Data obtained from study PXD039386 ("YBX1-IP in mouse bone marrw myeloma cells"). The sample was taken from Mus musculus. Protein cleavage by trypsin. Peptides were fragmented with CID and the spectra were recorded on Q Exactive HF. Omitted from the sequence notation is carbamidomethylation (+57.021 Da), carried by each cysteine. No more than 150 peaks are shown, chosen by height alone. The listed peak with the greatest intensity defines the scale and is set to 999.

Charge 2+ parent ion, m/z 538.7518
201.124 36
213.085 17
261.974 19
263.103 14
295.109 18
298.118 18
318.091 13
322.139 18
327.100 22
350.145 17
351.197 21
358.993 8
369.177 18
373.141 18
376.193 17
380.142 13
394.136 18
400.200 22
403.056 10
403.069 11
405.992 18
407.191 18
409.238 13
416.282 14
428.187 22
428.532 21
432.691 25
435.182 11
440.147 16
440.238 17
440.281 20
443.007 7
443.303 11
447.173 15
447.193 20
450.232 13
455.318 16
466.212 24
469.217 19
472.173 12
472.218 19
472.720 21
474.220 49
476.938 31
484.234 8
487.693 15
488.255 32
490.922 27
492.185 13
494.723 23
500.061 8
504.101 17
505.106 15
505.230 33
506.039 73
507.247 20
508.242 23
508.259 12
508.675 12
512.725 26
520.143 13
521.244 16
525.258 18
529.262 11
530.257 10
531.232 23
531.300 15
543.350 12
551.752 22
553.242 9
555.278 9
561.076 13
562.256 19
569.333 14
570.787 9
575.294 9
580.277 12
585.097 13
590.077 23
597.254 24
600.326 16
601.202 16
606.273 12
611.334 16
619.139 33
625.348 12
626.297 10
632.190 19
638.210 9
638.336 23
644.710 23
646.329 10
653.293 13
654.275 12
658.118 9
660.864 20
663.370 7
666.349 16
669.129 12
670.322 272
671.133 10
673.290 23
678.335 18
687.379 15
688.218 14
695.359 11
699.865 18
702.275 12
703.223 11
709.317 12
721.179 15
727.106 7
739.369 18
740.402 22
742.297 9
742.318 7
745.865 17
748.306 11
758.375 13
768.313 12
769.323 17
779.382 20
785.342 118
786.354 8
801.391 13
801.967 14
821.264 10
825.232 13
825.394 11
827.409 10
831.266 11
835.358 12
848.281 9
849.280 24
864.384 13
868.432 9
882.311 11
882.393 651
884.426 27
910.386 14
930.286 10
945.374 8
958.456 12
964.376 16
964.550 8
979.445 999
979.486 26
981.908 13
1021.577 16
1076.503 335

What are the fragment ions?
internal PD: 213.09
internal YGT: 322.14
b4: 407.19
y8-H2O^2+: 432.69
y4: 450.23
y5: 507.25
y6-NH3: 653.29
y6: 670.32
y7-NH3: 768.31
y7: 785.34
y8-H2O: 864.38
y8: 882.39
y9: 979.45
precursor: 1076.50

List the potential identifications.
PPPDYGTSSR
Probability correct: 0.99

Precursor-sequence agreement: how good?
The mass error is -4.1 ppm, as the calculated m/z is 538.7540.